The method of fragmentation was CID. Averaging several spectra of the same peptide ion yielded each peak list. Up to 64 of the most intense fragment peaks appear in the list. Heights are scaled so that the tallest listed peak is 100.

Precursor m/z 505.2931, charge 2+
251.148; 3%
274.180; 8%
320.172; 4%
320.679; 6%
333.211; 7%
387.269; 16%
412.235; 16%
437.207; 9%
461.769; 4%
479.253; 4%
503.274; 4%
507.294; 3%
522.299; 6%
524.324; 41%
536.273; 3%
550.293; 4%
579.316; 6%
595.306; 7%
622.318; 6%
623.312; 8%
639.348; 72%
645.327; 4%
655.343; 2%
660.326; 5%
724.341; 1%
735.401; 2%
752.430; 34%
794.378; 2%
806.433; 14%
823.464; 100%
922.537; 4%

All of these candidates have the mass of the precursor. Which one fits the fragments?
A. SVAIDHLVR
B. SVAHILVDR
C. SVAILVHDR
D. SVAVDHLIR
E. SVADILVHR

A, SVAIDHLVR.

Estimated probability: 99%
Fragment annotation:
* 251.148 = internal HL
* 274.180 = y2
* 320.172 = y5²⁺
* 387.269 = y3
* 412.235 = y7²⁺
* 437.207 = internal AIDH
* 461.769 = y8²⁺
* 479.253 = internal IDHL
* 507.294 = y4-NH3
* 524.324 = y4
* 595.306 = a6
* 622.318 = y5-NH3
* 623.312 = b6
* 639.348 = y5
* 735.401 = y6-NH3
* 752.430 = y6
* 806.433 = y7-NH3
* 823.464 = y7
* 922.537 = y8